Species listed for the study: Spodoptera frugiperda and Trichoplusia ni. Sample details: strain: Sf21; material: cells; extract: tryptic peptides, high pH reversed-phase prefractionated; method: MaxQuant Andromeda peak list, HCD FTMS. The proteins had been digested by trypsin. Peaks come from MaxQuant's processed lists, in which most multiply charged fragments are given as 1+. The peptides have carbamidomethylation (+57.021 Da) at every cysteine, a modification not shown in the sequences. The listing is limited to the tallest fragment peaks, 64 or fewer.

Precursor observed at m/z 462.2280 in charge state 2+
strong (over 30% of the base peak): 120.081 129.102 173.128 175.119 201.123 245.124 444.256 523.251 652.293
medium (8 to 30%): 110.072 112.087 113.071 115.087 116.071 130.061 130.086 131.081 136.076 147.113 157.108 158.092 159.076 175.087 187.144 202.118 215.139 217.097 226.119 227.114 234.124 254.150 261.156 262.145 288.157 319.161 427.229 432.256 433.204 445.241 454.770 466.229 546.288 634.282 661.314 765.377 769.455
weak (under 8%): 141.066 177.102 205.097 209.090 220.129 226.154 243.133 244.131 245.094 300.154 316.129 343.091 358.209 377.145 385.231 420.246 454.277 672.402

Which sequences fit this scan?
GTIEGFGDK - 0.99

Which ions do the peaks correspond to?
immonium F	120.081
y5	523.251
y1-H2O	129.102
y6	652.293
y3	319.161
y1	147.113
a2	131.081
y6-H2O	634.282
y7	765.377
b2	159.076
y1-NH3	130.086
b3-H2O	254.150
y4	466.229
y2-H2O	244.131
GFGD internal	377.145
b2-H2O	141.066
IEG internal	300.154

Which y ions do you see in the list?
y1, y3, y4, y5, y6 and y7.